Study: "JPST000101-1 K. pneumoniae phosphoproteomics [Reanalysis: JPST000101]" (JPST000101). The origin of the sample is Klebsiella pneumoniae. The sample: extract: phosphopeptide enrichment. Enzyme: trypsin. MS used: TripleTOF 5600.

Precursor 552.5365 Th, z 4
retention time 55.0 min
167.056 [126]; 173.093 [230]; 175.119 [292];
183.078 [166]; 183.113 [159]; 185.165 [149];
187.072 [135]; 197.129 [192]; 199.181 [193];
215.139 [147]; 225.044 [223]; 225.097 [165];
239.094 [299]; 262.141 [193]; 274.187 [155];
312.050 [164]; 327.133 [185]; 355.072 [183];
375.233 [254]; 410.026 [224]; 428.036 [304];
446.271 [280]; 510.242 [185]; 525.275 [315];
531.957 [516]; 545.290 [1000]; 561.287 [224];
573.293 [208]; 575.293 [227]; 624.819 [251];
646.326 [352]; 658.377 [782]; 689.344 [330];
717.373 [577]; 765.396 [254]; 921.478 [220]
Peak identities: b2-NH3 183.113 | b10^2+ 525.275 | y5 575.293 | b12^2+ 624.819 | y6 646.326 | b13^2+ 689.344 | y7 717.373 | b9 921.478
Proposed peptide: KAAIDDAVHQAQELAAGFHSK (high, 90%)
PTMs: none; Chemical formula: C96H151N29O31; Mass error: +1.7 ppm; Intensity explained: 25%; Bonds covered: 7 of 20; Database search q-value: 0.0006